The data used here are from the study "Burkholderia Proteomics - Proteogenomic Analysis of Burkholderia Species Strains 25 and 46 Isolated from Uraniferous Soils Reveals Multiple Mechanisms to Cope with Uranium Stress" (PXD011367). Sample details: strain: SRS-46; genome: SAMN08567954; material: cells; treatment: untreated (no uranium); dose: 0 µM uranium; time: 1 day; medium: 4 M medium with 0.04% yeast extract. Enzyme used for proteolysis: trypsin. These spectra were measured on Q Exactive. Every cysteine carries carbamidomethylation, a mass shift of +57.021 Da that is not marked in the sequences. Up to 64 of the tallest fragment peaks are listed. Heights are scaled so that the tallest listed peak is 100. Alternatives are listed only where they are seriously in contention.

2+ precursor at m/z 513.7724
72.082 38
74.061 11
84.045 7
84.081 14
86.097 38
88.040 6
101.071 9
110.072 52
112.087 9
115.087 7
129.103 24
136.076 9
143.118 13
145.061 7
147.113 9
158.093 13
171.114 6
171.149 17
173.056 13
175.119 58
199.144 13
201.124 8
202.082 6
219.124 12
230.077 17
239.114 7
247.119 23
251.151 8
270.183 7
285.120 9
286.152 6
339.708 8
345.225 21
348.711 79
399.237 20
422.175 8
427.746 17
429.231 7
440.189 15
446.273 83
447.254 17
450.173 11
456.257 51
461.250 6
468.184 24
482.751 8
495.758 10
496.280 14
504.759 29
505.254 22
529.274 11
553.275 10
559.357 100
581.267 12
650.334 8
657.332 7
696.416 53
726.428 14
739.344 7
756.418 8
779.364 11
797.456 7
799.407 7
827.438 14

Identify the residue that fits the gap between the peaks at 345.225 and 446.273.
A residue mass of 101.048, that of threonine (T), matches the observed gap of 101.048.

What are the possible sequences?
DGGTHLTGLR, 99%

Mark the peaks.
y1 (175.119) | y3 (345.225) | y4 (446.273) | y5 (559.357) | y6 (696.416) | y6^2 (348.711) | y7 (797.456) | y7^2 (399.237) | y8^2 (427.746) | y9^2 (456.257) | b2 (173.056) | b3 (230.077) | b5 (468.184) | b6 (581.267) | b8 (739.344) | y1-17 (158.093) | y6-18^2 (339.708) | y9-18^2 (447.254) | b5-18 (450.173) | a1 (88.040) | a2 (145.061) | a3 (202.082) | a5 (440.189) | a6 (553.275) | parent-17^2 (505.254) | int. GL-28 (143.118) | int. GL (171.114) | int. TH (239.114) | int. HL (251.151) | immonium T (74.061) | immonium L/I (86.097) | immonium H (110.072) | immonium R-17 (112.087)